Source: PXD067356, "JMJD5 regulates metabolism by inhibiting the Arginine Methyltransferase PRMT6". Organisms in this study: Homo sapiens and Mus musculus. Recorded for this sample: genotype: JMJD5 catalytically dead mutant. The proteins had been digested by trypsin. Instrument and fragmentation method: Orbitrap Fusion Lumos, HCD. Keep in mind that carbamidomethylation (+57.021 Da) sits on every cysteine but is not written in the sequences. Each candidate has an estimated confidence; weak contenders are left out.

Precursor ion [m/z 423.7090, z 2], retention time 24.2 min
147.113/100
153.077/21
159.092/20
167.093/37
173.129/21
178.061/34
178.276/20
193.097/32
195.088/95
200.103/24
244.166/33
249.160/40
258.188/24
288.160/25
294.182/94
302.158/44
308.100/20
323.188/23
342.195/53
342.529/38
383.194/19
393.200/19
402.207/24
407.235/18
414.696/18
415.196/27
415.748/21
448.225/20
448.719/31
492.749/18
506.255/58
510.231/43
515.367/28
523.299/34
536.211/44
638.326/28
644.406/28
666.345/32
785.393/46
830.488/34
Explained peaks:
y1 +K 147.113
y2 +F 294.182
y6 666.345
a1 153.077
p-H2O²⁺ 414.696
p-NH3²⁺ 415.196
Suggested sequence: (carb)-HSGIDFK
Confidence in the match: fairly confident, 90%
Modifications: carbamylation on the N-terminus
Cleavages seen: 3 of 6
Neutral mass: 845.403 Da
Residues whose order the peaks leave open: S2-D5